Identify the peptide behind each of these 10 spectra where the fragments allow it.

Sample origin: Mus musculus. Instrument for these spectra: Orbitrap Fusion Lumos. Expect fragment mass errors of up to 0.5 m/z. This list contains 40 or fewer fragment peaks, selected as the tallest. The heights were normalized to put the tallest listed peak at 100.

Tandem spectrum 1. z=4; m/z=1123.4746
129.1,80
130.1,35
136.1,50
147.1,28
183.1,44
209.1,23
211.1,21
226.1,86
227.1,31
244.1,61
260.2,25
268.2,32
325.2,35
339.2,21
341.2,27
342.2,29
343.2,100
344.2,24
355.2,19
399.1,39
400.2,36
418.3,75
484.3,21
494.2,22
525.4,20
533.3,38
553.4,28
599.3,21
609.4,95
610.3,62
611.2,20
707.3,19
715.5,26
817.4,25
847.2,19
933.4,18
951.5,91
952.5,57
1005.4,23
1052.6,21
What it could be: not identified

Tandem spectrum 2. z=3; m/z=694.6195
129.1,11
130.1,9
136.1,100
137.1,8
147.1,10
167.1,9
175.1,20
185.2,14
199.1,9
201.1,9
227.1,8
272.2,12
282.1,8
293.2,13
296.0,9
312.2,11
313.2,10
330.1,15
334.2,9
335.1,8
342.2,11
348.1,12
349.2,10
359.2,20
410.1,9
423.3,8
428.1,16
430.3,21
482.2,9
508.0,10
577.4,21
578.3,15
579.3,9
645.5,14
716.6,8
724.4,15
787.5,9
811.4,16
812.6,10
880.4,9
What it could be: no peptide assigned

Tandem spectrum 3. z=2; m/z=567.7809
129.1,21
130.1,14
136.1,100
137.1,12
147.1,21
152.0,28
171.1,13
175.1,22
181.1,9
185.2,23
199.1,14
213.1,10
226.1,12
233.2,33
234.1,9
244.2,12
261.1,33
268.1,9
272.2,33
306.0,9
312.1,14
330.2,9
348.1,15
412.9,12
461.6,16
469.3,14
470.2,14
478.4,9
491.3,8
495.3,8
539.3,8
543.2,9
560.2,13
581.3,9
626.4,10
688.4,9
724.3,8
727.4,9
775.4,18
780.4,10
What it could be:
1. VLPTSPTS(+79.97)PR [0.60]
2. VLPTS(+79.97)PTSPR [0.30]
3. VLPTSPT(+79.97)SPR [0.05]
Positional isomers that this scan does not fully resolve.
Protein match: SH3 and multiple ankyrin repeat domains protein 1 (Shank1, D3YZU1); Residues: 1532-1541
Peak labels (first sequence): 175.1: y1+, 272.2: y2+, 724.3: y6+, 213.1: b2+, 539.3: y5-H3PO4+, 626.4: y6-H3PO4+, 727.4: y7-H3PO4+, 185.2: a2+

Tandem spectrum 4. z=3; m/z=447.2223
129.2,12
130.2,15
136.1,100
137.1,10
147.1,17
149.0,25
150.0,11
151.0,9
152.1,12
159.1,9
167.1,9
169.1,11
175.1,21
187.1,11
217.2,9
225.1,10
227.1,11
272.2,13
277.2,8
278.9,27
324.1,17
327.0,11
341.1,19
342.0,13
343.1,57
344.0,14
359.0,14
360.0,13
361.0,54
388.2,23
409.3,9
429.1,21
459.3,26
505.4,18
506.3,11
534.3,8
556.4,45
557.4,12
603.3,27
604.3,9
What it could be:
1. RS(+79.97)PLSYPAVNR [0.70]
2. RSPLS(+79.97)YPAVNR [0.30]
Positional isomers that this scan does not fully resolve.
Protein match: Dedicator of cytokinesis protein 4 (Dock4, P59764); Residues: 1639-1649
Peak labels (first sequence): 175.1: y1+, 388.2: y3+, 459.3: y4+, 556.4: y5+, 278.9: y5++, 324.1: b2+, 534.3: b4+, 129.2: a1+, 136.1: immonium Y, 557.4: y5+ 13C

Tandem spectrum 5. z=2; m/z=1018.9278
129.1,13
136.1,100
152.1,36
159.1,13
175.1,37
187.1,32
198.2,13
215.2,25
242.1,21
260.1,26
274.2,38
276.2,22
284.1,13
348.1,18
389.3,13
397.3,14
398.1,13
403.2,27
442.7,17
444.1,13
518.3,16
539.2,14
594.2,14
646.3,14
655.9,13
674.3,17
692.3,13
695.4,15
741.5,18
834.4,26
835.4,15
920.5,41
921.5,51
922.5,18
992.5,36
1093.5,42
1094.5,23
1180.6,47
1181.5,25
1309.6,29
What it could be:
1. SATLS(+79.97)STESTASGMQDEVR [0.60]
2. SATLSS(+79.97)TESTASGMQDEVR [0.25]
3. SATLSST(+79.97)ESTASGMQDEVR [0.10]
4. SAT(+79.97)LSSTESTASGMQDEVR [0.05]
Positional isomers that this scan does not fully resolve.
Protein match: A-kinase anchor protein 12 (Akap12, Q9WTQ5); Residues: 626-644
Peak labels (first sequence): 175.1: y1+, 274.2: y2+, 403.2: y3+, 518.3: y4+, 646.3: y5+, 834.4: y7+, 921.5: y8+, 992.5: y9+, 1093.5: y10+, 1180.6: y11+, 1309.6: y12+, 159.1: b2+, 260.1: b3+, 242.1: b3-H2O+, 835.4: y7+ 13C, 922.5: y8+ 13C, 1094.5: y10+ 13C, 1181.5: y11+ 13C

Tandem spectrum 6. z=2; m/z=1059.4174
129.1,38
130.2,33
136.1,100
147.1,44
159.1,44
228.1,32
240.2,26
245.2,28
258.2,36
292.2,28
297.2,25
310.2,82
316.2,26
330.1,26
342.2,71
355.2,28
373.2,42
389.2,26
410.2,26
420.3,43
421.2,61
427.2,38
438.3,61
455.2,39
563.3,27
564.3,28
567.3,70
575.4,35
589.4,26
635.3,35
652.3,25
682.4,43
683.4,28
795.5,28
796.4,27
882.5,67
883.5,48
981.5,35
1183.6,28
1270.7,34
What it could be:
1. TGS(+79.97)NIS(+79.97)GASSDVSLDEQYK [0.85]
2. TGS(+79.97)NISGAS(+79.97)SDVSLDEQYK [0.05]
Positional isomers that this scan does not fully resolve.
Formula: C80H130N22O41P2; Protein match: Oxysterol-binding protein 1 (Osbp, Q3B7Z2); Residues: 375-393; Order not fixed by the main ion series: T1-G2, S3-A8, S10-D11
Peak labels (first sequence): 147.1: y1+, 310.2: y2+, 438.3: y3+, 567.3: y4+, 682.4: y5+, 795.5: y6+, 882.5: y7+, 981.5: y8+, 1183.6: y10+, 1270.7: y11+, 159.1: b2+, 129.1: y1-H2O+, 292.2: y2-H2O+, 420.3: y3-H2O+, 421.2: y3-NH3+, 228.1: b3-H3PO4+, 342.2: b4-H3PO4+, 455.2: b5-H3PO4+, 136.1: immonium Y, 883.5: y7+ 13C

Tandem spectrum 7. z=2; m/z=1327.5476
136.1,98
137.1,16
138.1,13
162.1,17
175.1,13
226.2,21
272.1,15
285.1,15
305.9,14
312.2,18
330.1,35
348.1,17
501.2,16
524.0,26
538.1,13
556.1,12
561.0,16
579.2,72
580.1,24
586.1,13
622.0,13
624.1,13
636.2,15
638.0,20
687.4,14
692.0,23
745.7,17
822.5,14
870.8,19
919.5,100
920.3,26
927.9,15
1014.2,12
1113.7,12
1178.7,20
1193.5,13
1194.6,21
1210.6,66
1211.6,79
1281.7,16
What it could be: no reliable match

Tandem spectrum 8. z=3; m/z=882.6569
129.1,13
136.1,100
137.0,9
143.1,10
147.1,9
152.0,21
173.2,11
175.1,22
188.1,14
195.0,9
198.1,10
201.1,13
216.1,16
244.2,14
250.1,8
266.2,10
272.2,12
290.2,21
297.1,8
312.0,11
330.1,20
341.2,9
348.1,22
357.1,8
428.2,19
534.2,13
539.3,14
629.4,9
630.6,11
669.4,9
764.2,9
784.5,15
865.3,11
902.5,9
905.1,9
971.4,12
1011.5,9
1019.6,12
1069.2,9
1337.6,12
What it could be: not identified

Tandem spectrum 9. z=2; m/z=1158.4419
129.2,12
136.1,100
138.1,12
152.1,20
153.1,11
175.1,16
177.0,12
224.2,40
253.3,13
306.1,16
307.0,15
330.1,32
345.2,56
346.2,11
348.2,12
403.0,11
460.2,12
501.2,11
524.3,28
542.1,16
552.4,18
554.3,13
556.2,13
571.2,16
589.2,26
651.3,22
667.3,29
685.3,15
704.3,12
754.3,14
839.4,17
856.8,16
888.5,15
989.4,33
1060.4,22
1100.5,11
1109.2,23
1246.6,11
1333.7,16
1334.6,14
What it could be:
1. EDSTHDSLSQESES(+79.97)DEDGIR [0.55]
2. EDSTHDSLSQES(+79.97)ESDEDGIR [0.35]
Positional isomers that this scan does not fully resolve.
Protein match: RNA polymerase II-associated protein 3 (Rpap3, Q9D706); Residues: 109-128
Peak labels (first sequence): 175.1: y1+, 345.2: y3+, 460.2: y4+, 589.2: y5+, 704.3: y6+, 685.3: b6+, 1100.5: b10+, 571.2: y5-H2O+, 989.4: y9-H3PO4+, 1246.6: y11-H3PO4+, 1333.7: y12-H3PO4+, 754.3: b7-H2O+, 667.3: b6-H2O+ or y12-H3PO4++, 1334.6: y12-H3PO4+ 13C

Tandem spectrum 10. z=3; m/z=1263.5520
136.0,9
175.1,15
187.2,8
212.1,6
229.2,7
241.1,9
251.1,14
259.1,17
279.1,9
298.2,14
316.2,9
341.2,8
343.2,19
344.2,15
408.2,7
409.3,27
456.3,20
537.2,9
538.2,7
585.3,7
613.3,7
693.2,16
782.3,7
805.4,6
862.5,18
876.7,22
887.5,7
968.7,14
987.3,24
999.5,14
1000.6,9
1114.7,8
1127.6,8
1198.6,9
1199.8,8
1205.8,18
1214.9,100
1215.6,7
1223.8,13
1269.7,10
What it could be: unidentified